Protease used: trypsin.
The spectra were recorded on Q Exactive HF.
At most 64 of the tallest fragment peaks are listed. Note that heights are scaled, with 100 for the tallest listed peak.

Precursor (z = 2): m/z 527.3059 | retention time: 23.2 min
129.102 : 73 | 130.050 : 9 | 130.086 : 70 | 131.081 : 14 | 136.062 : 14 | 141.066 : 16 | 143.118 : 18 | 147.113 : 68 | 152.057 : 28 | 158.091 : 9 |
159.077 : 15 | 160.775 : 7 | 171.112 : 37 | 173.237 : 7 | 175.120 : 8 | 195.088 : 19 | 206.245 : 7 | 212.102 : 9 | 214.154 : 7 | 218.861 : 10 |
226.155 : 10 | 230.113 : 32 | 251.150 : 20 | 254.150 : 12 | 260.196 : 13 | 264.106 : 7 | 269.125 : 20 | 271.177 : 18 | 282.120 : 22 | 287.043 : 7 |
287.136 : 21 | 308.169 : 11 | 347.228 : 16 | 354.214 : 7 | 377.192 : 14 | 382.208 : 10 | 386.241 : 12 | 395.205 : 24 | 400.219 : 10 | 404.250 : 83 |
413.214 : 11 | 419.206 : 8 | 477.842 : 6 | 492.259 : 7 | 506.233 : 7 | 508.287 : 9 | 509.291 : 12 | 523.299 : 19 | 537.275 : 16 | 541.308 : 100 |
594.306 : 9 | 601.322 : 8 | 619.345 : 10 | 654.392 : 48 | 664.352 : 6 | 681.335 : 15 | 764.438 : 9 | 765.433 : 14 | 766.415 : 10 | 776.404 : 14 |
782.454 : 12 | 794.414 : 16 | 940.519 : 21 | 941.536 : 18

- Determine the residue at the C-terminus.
  K, that is, lysine.

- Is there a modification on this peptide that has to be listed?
  No modification to report.

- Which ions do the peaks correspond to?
  129.102 is y1-H2O+, 130.086 is y1-NH3+, 131.081 is int GT-CO, 141.066 is int GT-H2O, 143.118 is a2+, 147.113 is y1+, 159.077 is int GT, 171.112 is b2+, 195.088 is int HG, 212.102 is int TQ-H2O, 230.113 is int TQ, 251.150 is int LH, 254.150 is b3-H2O+, 260.196 is y2+, 264.106 is int HGS-H2O, 269.125 is int GTQ-H2O, 282.120 is int HGS, 287.136 is int GTQ, 308.169 is int LHG, 347.228 is y3+, 382.208 is b4-H2O+, 386.241 is y4-H2O+, 395.205 is int LHGS, 400.219 is b4+, 404.250 is y4+, 523.299 is y5-H2O+, 541.308 is y5+, 654.392 is y6+, 764.438 is y7-H2O+, 766.415 is a8+, 776.404 is b8-H2O+, 782.454 is y7+, 794.414 is b8+, 940.519 is y9+

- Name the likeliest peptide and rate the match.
  LGTQLHGSLK
Chance of being right: 0.99

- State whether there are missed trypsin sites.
  Missed sites: 0.

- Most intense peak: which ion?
  m/z 541.308 corresponds to y5+, i.e. the last 5 residues (HGSLK), charge 1+.

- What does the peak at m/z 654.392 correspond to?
  That peak, m/z 654.392, is y6+: the last 6 residues (LHGSLK), charge 1+.